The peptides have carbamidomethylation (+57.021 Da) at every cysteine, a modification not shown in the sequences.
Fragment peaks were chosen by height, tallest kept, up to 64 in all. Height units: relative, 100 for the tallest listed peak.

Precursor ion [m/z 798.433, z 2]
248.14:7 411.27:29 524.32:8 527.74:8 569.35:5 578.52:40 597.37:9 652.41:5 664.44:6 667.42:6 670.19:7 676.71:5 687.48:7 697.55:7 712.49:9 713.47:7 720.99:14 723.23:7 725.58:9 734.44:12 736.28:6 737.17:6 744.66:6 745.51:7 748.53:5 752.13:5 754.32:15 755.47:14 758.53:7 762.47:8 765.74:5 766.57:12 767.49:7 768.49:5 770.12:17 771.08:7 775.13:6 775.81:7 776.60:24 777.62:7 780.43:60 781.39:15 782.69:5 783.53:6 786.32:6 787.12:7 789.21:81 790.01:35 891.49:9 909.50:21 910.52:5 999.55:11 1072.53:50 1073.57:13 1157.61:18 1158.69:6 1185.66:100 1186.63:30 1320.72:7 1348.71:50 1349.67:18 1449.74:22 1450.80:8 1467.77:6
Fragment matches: y2 = 248.14, y3 = 411.27, y4 = 524.32, a5 = 569.35, y9++ = 578.52, b5 = 597.37, y11++ = 664.44, y5 = 687.48, y12++ = 720.99, b12++ = 725.58, a7 = 780.43, prec-H2O++ = 789.21, b8-H2O = 891.49, b8 = 909.50, b8 13C = 910.52, y8 = 999.55, b9 = 1072.53, b9 13C = 1073.57, a10 = 1157.61, b10 = 1185.66, b10 13C = 1186.63, a11 = 1320.72, b11 = 1348.71, b11 13C = 1349.67, b12 = 1449.74, b12 13C = 1450.80
Likeliest peptide: [Acetyl]-LIGDRPNTYIYTK (confidence 90%)
Mods: acetylation on the N-terminus | Formula: C73H114N18O22 | Theoretical neutral mass: 1594.8355 Da | Share of listed intensity explained: 66% | Precursor neutral mass: 1594.851 Da

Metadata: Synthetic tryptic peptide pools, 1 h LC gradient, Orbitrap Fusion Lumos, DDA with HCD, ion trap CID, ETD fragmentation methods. The sample: run type: standard; material: synthetic tryptic peptide pool. Fragmentation = CID. Fragment masses are of low resolution, good to about 0.5 m/z. Material: synthetic peptides.